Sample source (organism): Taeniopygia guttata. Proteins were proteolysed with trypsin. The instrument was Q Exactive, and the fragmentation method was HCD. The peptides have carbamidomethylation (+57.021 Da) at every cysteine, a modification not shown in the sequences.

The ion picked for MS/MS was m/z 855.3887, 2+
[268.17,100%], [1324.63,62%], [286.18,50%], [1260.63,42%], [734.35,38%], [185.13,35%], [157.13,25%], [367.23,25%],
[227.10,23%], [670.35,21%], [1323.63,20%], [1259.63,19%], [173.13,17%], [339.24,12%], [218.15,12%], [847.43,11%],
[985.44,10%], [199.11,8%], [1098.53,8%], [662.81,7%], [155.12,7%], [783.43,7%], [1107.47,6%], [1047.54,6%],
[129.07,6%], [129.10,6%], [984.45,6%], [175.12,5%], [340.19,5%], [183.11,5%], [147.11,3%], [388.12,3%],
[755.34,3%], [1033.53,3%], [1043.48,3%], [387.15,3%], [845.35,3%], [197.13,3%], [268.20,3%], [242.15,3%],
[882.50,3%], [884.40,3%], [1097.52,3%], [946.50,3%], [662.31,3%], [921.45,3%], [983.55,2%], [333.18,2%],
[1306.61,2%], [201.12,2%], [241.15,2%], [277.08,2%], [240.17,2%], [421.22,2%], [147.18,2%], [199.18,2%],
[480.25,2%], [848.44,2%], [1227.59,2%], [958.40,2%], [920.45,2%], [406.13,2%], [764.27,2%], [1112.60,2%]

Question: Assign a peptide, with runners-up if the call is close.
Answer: GAEEM[Oxidation]ETVIPTDVM[Oxidation]R 99%

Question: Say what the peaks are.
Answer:
- 129.07: b2
- 175.12: y1
- 387.15: b4
- 421.22: y3
- 662.31: y11++
- 670.35: y6-CH4SO
- 734.35: y6
- 764.27: b7
- 845.35: b8-H2O
- 847.43: y7
- 882.50: y8-CH4SO
- 946.50: y8
- 958.40: b9-H2O
- 983.55: y9-CH4SO
- 1047.54: y9
- 1112.60: y10-CH4SO
- 1259.63: y11-CH4SO
- 1306.61: y11-NH3
- 1323.63: y11
- 1324.63: b13-CH4SO
Looks chimeric with: ALTVPELTQQM[Oxidation]FDAK, 2+, precursor 854.43. Ions: y1 147.11, b2 185.13, y2 218.15, b3 286.18, y3 333.18, y4 480.25, y6 755.34, y8 984.45, y9 1097.52